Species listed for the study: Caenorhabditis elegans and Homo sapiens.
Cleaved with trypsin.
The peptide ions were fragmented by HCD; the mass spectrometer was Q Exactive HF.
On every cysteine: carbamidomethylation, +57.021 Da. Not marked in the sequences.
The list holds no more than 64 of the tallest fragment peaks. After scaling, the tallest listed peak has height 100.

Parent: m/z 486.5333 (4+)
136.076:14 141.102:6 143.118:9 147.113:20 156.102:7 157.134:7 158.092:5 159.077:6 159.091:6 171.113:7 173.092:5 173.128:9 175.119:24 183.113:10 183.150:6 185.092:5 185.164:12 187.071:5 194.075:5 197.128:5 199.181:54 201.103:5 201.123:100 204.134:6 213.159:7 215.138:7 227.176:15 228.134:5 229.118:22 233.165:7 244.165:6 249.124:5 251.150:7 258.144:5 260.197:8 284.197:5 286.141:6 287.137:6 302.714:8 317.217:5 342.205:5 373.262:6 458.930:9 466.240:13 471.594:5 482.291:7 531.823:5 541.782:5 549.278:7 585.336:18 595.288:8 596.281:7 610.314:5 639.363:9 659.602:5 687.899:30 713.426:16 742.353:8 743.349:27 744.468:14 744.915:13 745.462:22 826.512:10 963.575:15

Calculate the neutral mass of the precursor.
It is 1942.104 Da, since (m/z − 1.00728) × 4 gives that value.

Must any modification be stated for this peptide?
No reportable modification.

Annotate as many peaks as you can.
  175.119 y1
  373.262 y3
  585.336 y5
  713.426 y6
  826.512 y7
  963.575 y8
  482.291 y8++
  531.823 y9++
  639.363 y11++
  687.899 y12++
  458.930 y12+++
  744.915 y13++
  227.176 b2
  342.205 b3
  158.092 y1-NH3
  199.181 a2
  549.278 int(PSQVH)

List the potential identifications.
ILDINPSQVHIKPDVVR 99%

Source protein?
DUF7753 domain-containing protein (CELE_F23F1.4, O17065, Caenorhabditis elegans), residues 80 to 96.

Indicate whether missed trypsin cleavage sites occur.
No missed sites.

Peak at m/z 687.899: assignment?
The peak at m/z 687.899 comes from y12++, that is, the last 12 residues (PSQVHIKPDVVR), charge 2+.

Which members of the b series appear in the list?
b2 and b3.